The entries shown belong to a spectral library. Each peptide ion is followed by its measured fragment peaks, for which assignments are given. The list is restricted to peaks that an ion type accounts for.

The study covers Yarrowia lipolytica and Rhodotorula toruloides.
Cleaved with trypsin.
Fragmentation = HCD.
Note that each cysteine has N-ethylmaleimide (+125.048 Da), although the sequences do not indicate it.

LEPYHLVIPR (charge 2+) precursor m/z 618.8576
    110.071	33 = H immonium
    136.075	34 = Y immonium
    175.118	19 = y1
    215.138	111 = a2
    223.155	11 = internal HL-CO
    233.128	45 = internal PY-CO
    243.133	80 = b2
    251.150	14 = internal HL
    255.145	14 = y2-NH3
    261.123	25 = internal PY
    272.171	51 = y2
    367.737	209 = y6++
    385.255	44 = y3
    398.182	53 = internal PYH
    449.269	49 = y7++
    484.324	128 = y4
    497.795	1000 = y8++
    511.265	35 = internal PYHL
    553.311	98 = y9-H2O++
    562.315	50 = y9++
    597.408	164 = y5
    610.334	24 = internal PYHLV
    612.313	14 = a5
    640.308	25 = b5
    717.433	18 = y6-NH3
    723.418	22 = internal PYHLVI
    734.466	144 = y6
    753.389	18 = b6
    852.458	16 = b7
    897.528	67 = y7
    965.544	19 = b8
    994.581	326 = y8
Assignment confidence: 0.99

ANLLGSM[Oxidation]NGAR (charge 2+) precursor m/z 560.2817
    169.059	102 = b2-NH3
    175.118	196 = y1
    186.086	529 = b2
    299.171	478 = b3
    467.743	70 = y9++
    564.252	72 = y5
    644.309	217 = y7-CH4SO
    651.286	102 = y6
    708.308	1000 = y7
    821.394	471 = y8
    934.478	127 = y9
Assignment confidence: 0.99